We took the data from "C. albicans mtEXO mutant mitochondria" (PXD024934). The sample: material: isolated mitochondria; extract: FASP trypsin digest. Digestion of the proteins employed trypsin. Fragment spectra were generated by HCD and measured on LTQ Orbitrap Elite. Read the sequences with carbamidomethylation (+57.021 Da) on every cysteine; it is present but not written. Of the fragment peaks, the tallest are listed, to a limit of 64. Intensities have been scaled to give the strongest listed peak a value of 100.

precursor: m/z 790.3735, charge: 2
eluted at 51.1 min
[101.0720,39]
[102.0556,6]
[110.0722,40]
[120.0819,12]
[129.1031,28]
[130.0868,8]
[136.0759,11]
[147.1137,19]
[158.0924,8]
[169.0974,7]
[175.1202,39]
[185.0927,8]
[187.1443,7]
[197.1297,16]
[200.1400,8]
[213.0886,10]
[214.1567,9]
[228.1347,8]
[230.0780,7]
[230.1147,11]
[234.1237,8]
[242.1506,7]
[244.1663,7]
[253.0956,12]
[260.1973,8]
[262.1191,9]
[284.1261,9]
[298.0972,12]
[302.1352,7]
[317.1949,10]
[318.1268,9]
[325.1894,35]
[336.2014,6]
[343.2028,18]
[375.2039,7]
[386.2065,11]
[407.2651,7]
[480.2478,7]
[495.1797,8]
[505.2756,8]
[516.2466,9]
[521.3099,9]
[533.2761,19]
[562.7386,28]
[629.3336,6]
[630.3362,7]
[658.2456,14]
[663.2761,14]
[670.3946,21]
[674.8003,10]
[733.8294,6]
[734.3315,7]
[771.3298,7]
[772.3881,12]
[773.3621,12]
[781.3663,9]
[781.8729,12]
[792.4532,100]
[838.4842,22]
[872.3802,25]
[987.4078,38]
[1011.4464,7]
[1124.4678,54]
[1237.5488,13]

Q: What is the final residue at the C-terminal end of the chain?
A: Arginine, written R.

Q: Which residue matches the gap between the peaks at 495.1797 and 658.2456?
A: Spacing 163.0659 -> tyrosine (Y), residue mass 163.0633.

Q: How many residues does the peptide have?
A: Its length is 12 residues.

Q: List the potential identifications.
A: LTQIHDTIYCCR - 99%

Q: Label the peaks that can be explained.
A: immonium Q 101.0720 | immonium H 110.0722 | immonium Y 136.0759 | y1-17 158.0924 | y1 175.1202 | a2 187.1443 | b2-18 197.1297 | internal QI-28 214.1567 | internal TQ 230.1147 | internal QI 242.1506 | internal HD 253.0956 | y2-17 318.1268 | b3-18 325.1894 | b3 343.2028 | y3 495.1797 | y8^2+ 562.7386 | y4 658.2456 | y10-17^2+ 674.8003 | y11^2+ 733.8294 | y11^2+ isotope 734.3315 | y5 771.3298 | parent-18^2+ 781.3663 | parent-17^2+ 781.8729 | y6 872.3802 | y7 987.4078 | y8 1124.4678 | y9 1237.5488